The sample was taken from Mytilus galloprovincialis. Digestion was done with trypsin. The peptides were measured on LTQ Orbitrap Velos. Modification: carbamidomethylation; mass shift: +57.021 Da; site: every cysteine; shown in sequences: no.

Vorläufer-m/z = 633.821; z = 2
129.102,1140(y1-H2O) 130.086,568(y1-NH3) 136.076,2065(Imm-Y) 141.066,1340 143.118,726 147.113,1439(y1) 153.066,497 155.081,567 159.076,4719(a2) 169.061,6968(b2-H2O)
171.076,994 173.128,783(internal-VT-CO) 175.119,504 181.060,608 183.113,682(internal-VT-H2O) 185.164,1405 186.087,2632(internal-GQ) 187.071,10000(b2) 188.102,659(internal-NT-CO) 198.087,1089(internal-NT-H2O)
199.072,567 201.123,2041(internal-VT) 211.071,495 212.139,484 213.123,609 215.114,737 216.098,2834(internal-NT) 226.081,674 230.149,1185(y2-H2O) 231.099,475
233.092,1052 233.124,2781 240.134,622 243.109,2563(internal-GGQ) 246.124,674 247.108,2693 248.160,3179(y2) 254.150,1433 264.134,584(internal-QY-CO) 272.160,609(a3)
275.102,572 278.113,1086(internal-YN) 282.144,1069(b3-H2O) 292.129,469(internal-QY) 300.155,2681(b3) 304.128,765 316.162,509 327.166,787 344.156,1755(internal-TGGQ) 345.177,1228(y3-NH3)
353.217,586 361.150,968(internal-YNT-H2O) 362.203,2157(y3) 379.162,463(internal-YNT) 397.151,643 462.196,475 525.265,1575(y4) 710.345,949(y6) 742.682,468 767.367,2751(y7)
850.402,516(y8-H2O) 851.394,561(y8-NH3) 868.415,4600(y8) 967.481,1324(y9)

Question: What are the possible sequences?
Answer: EGLVTGGQYNTK [near certain]

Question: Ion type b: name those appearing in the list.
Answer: b2 and b3.

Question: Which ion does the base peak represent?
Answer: Ion: b2. m/z: 187.071. Corresponds to the first 2 residues (EG), charge 1+.